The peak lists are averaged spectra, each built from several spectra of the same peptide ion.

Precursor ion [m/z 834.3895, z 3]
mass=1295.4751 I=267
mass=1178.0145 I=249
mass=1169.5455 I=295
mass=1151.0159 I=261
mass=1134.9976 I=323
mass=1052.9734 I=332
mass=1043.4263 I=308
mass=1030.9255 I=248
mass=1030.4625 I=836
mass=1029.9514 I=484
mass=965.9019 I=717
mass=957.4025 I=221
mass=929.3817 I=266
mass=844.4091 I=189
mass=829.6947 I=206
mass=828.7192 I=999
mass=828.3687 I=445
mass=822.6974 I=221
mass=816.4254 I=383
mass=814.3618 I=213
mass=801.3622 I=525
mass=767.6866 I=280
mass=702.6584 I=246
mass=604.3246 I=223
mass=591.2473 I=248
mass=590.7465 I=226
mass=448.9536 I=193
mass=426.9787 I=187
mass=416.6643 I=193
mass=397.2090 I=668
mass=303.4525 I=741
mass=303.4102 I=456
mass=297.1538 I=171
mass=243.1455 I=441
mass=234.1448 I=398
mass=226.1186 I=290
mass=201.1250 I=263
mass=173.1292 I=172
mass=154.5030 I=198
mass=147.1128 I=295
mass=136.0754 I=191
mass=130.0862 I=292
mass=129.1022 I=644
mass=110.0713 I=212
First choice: VTNKKGNTSLYDHNN[+0.9840]NTSDYSK, probability 0.95
Modified residues: deamidation on N15 | Elemental formula: C104H161N31O41 | Monoisotopic mass: 2500.1466 Da | Bonds covered: 11 of 21 | Protein match: Protease 7 (ompT, P09169) | Taxon: Escherichia coli
Peak assignments:
828.7192,precursor-NH3+++
1030.4625,y18++ iso1
965.9019,y17++
397.2090,y3
129.1022,y1-H2O
801.3622,y21+++
1029.9514,y18++
828.3687,precursor-H2O+++
243.1455,internal NK
234.1448,y2
1052.9734,b19++
1043.4263,y9
147.1128,y1
130.0862,y1-NH3
767.6866,y20+++
929.3817,y8
201.1250,b2
1151.0159,y20++
1178.0145,b21++
591.2473,y10++ iso1
590.7465,y10++
957.4025,y17-NH3++
814.3618,y7
110.0713,immonium H
136.0754,immonium Y
844.4091,b15++
173.1292,a2
297.1538,b3-H2O

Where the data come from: Species of origin: Escherichia coli. MS/MS fragmentation: HCD.